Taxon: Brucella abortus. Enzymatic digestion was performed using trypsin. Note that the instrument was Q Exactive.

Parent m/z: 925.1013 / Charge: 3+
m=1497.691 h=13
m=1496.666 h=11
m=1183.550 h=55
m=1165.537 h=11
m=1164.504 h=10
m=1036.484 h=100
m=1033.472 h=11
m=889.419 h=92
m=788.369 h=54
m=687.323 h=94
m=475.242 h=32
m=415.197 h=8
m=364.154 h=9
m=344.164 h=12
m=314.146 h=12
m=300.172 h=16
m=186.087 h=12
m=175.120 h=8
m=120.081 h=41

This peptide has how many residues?
23 amino acid residues.

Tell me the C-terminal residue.
It is arginine (R).

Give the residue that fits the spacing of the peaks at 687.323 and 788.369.
Spacing 101.046 -> threonine (T), residue mass 101.048.

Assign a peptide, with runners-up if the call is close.
LWDTFGGQQMIGQQFFTTPDNWR
Confidence: 99%
Not ruled out: -

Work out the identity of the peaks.
1036.484 (y8); 687.323 (y5); 889.419 (y7); 1183.550 (y9); 788.369 (y6); 120.081 (Imm-F); 475.242 (y3); 300.172 (b2); 344.164 (y5(2+)); 314.146 (int. GQQ); 186.087 (int. GQ); 1033.472 (b9); 1496.666 (y12); 1165.537 (y9-H2O); 1164.504 (b10); 175.120 (y1); 415.197 (b3)

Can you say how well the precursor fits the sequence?
The error is +2.4 ppm, given a calculated m/z of 925.0991.

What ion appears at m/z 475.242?
For m/z 475.242, the assignment is y3: the last 3 residues (NWR), charge 1+.